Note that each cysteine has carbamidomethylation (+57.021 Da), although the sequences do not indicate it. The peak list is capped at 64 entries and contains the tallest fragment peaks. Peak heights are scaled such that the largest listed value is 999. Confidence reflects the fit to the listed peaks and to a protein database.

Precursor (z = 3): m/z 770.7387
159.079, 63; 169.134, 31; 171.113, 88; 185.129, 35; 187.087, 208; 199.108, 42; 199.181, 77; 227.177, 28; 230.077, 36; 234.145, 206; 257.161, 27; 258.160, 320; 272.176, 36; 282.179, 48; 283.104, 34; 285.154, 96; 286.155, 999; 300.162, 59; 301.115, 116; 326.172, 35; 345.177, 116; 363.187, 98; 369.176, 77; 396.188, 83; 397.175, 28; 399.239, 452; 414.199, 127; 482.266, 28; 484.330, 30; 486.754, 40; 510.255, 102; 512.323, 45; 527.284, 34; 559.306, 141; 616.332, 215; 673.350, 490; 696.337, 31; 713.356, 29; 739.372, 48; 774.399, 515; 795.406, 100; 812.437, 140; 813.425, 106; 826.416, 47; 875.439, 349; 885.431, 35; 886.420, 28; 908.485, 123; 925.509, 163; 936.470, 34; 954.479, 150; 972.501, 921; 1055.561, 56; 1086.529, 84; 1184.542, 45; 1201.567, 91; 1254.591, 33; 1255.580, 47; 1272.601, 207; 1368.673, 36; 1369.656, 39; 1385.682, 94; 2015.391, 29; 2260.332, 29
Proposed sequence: VWLIENGILADNPTTGGPVESK (confident, 99%)
Mods: none
Elemental formula: C103H164N26O34
Calculated mass: 2309.1903 Da
Error: +1.7 ppm
Matched intensity: 84%
Backbone bonds with an ion: 16 of 21
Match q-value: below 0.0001
Source protein: Glucosidase 2 subunit beta (SMACR_03320, A0A8S9A274)
Measured neutral mass: 2309.194 Da
Order taken from the database: V1-W2, E5-G7, P18-V19, S21-K22
Ions assigned:
171.113: internal-GI
185.129: internal-LA
199.108: internal-PT
199.181: internal-LI-CO
227.177: internal-LI
230.077: internal-DN
234.145: y(2)
258.160: a(2)
283.104: internal-ENG-H2O
285.154: internal-NGI
286.155: b(2)
301.115: internal-ENG
326.172: internal-PVE
345.177: y(3)-H2O
363.187: y(3)
399.239: b(3)
414.199: internal-IENG
484.330: a(4)
486.754: y(10)++
512.323: b(4)
559.306: y(5)
616.332: y(6)
673.350: y(7)
774.399: y(8)
795.406: b(7)-NH3
812.437: b(7)
826.416: y(17)-H2O++
875.439: y(9)
908.485: b(8)-NH3
925.509: b(8)
954.479: y(10)-H2O
972.501: y(10)
1086.529: y(11)
1184.542: y(12)-NH3
1201.567: y(12)
1254.591: y(13)-H2O
1255.580: y(13)-NH3
1272.601: y(13)
1368.673: y(14)-NH3
1385.682: y(14)

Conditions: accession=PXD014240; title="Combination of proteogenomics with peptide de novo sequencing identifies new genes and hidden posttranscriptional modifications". The analysed material came from Sordaria macrospora. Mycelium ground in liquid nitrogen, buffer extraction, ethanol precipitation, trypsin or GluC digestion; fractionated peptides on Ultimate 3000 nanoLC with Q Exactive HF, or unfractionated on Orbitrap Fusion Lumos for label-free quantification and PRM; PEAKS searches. Recorded for this sample: strain: R19027 (wild type); genotype: wild type; genome: PRJNA391581; material: mycelium; time: 7 days; medium: BMM liquid medium; method: trypsin digestion, pH 8. The digesting enzyme was trypsin.